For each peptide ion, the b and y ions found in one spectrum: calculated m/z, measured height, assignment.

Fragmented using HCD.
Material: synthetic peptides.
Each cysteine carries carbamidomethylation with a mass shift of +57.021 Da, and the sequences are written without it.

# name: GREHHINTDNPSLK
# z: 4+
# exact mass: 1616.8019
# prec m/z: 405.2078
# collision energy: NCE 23
• 147.113	8 "y1+"
• 222.644	61 "y4++"
• 260.197	9 "y2+"
• 279.666	3 "y5++"
• 282.144	7 "b7+++"
• 309.149	9 "b5++"
• 315.827	3 "b8+++"
• 347.229	27 "y3+"
• 354.169	30 "b9+++"
• 365.691	8 "b6++"
• 422.712	41 "b7++"
• 444.282	75 "y4+"
• 453.545	4 "b12+++"
• 473.236	35 "b8++"
• 480.231	11 "b4+"
• 530.750	100 "b9++"
• 558.325	15 "y5+"
• 587.771	58 "b10++"
• 617.290	8 "b5+"
• 730.374	5 "b6+"

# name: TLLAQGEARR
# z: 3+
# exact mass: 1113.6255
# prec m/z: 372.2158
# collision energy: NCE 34
• 175.119	18 "y1+"
• 201.632	5 "y3++"
• 215.139	14 "b2+"
• 266.154	1 "y4++"
• 294.664	4 "y5++"
• 358.694	15 "y6++"
• 394.212	53 "y7++"
• 402.257	5 "y3+"
• 450.754	100 "y8++"
• 507.296	11 "y9++"
• 531.300	1 "y4+"
• 588.321	7 "y5+"
• 716.380	3 "y6+"
• 787.417	3 "y7+"

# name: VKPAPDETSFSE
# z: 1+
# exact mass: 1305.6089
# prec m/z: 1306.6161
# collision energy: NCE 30
• 235.092	2 "y2+"
• 382.161	2 "y3+"
• 396.261	2 "b4+"
• 570.241	3 "y5+"
• 608.340	10 "b6+"
• 699.283	2 "y6+"
• 737.383	6 "b7+"
• 838.430	4 "b8+"
• 911.363	75 "y8+"
• 925.463	6 "b9+"
• 982.400	10 "y9+"
• 1072.531	8 "b10+"
• 1079.453	100 "y10+"
• 1159.563	7 "b11+"
• 1207.548	17 "y11+"

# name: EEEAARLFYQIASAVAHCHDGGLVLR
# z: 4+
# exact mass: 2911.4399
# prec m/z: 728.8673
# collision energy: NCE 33
• 175.119	21 "y1+"
• 259.092	14 "b2+"
• 288.203	6 "y2+"
• 387.271	5 "y3+"
• 388.135	3 "b3+"
• 433.746	3 "y8++"
• 473.735	2 "b8++"
• 513.761	7 "y9++"
• 521.600	3 "y15+++"
• 555.267	5 "b9++"
• 557.377	3 "y5+"
• 582.291	36 "y10++"
• 614.398	45 "y6+"
• 617.809	39 "y11++"
• 619.296	10 "b10++"
• 667.343	31 "y12++"
• 675.838	3 "b11++"
• 686.310	5 "b6+"
• 702.862	23 "y13++"
• 746.378	79 "y14++"
• 781.896	100 "y15++"
• 795.087	2 "y21+++"
• 799.394	12 "b7+"
• 818.766	6 "y22+++"
• 838.438	45 "y16++"
• 839.925	5 "b15++"
• 842.445	12 "y23+++"
• 866.484	37 "y8+"
• 885.459	29 "y24+++"
• 902.468	10 "y17++"
• 946.463	20 "b8+"
• 983.999	7 "y18++"
• 1026.515	41 "y9+"
• 1092.518	16 "b19++"
• 1109.526	22 "b9+"
• 1163.574	25 "y10+"
• 1234.611	19 "y11+"
• 1237.585	25 "b10+"
• 1333.679	6 "y12+"
• 1491.749	3 "y14+"

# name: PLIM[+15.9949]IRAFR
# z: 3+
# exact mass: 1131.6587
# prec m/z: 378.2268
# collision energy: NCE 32
• 175.119	50 "y1+"
• 211.144	29 "b2+"
• 275.166	3 "y4++"
• 322.187	8 "y2+"
• 324.228	3 "b3+"
• 331.708	29 "y5++"
• 393.224	30 "y3+"
• 405.226	13 "y6++"
• 461.768	85 "y7++"
• 471.264	3 "b4+"
• 518.310	100 "y8++"
• 549.326	2 "y4+"
• 662.410	3 "y5+"
• 809.445	1 "y6+"

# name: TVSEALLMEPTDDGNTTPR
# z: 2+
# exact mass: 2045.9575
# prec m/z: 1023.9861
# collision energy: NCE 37
• 175.119	11 "y1+"
• 201.123	14 "b2+"
• 272.172	22 "y2+"
• 288.155	4 "b3+"
• 373.219	10 "y3+"
• 417.198	4 "b4+"
• 474.267	5 "y4+"
• 488.235	7 "b5+"
• 601.319	16 "b6+"
• 645.331	76 "y6+"
• 760.358	38 "y7+"
• 875.385	4 "y8+"
• 976.433	3 "y9+"
• 1073.486	100 "y10+"
• 1202.528	35 "y11+"
• 1333.569	50 "y12+"
• 1446.653	31 "y13+"
• 1559.737	10 "y14+"
• 1630.774	7 "y15+"

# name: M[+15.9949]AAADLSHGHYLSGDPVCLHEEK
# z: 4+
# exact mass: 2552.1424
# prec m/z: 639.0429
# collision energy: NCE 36
• 147.113	12 "y1+"
• 219.080	59 "b2+"
• 271.632	2 "y4++"
• 276.155	13 "y2+"
• 290.117	32 "b3+"
• 395.185	4 "y10+++"
• 405.198	14 "y3+"
• 408.189	10 "y6++"
• 457.724	3 "y7++"
• 476.181	3 "b5+"
• 504.222	8 "b10++"
• 506.250	54 "y8++"
• 542.257	50 "y4+"
• 563.763	3 "y9++"
• 585.753	4 "b11++"
• 635.790	3 "y11++"
• 642.296	8 "b12++"
• 655.341	27 "y5+"
• 771.836	21 "b15++"
• 815.372	100 "y6+"
• 870.377	4 "b9+"
• 914.440	23 "y7+"
• 1007.436	3 "b10+"
• 1011.493	57 "y8+"
• 1126.520	3 "y9+"
• 1183.541	12 "y10+"
• 1270.573	18 "y11+"
• 1383.657	3 "y12+"

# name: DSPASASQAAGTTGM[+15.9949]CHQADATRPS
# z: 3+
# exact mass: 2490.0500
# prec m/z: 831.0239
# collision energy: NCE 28
• 203.066	8 "b2+"
• 203.103	18 "y2+"
• 300.119	20 "b3+"
• 371.156	21 "b4+"
• 458.188	14 "b5+"
• 460.251	12 "y4+"
• 529.225	17 "b6+"
• 531.289	53 "y5+"
• 616.257	11 "b7+"
• 646.315	23 "y6+"
• 673.782	20 "y12++"
• 717.353	28 "y7+"
• 724.306	25 "y13++"
• 774.830	16 "y14++"
• 803.341	87 "y15++"
• 838.859	91 "y16++"
• 845.411	26 "y8+"
• 874.378	99 "y17++"
• 938.407	21 "y18++"
• 981.923	100 "y19++"
• 1017.442	63 "y20++"
• 1060.958	75 "y21++"
• 1096.476	32 "y22++"
• 1142.501	14 "y10+"
• 1145.003	13 "y23++"
• 1145.507	20 "b13+"